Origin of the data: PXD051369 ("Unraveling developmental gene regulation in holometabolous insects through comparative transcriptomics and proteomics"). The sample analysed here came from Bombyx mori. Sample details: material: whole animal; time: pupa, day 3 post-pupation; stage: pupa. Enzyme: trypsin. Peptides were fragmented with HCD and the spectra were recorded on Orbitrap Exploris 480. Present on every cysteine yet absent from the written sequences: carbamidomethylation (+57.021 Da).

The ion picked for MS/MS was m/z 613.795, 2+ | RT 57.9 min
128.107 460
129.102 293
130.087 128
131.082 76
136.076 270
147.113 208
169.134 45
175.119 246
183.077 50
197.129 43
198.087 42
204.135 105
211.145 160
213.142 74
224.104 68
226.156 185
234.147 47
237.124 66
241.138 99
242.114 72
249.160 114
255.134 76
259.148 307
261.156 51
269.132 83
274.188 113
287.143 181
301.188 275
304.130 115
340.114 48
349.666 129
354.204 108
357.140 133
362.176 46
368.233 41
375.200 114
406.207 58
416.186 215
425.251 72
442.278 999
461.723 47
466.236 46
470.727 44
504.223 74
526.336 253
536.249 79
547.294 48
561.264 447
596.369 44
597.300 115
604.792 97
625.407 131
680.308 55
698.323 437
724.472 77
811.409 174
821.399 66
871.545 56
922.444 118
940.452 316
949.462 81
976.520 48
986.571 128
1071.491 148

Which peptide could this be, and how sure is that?
(ac)-LMELHGEGGGGK
Probability correct: 0.85
Also possible: -

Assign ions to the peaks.
128.11 a1; 561.26 y7; 698.32 y8; 940.45 y10; 259.15 a2; 129.10 y1-H2O; 416.19 b3; 147.11 y1; 287.14 b2; 811.41 y9; 1071.49 y11; 349.67 y8^2+; 130.09 y1-NH3; 922.44 y10-H2O; 375.20 y5; 204.14 y2; 604.79 p-H2O^2+; 269.13 b2-H2O; 536.25 y11^2+; 406.21 y9^2+; 680.31 y8-H2O; 261.16 y3; 461.72 y10-H2O^2+; 362.18 b6^2+; 470.73 y10^2+

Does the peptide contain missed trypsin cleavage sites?
Zero.

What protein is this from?
Small ribosomal subunit protein eS1 (Q64FN2), residues 231 to 242.

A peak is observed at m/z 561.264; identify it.
The ion at m/z 561.264 is y7, corresponding to the last 7 residues (GEGGGGK), charge 1+.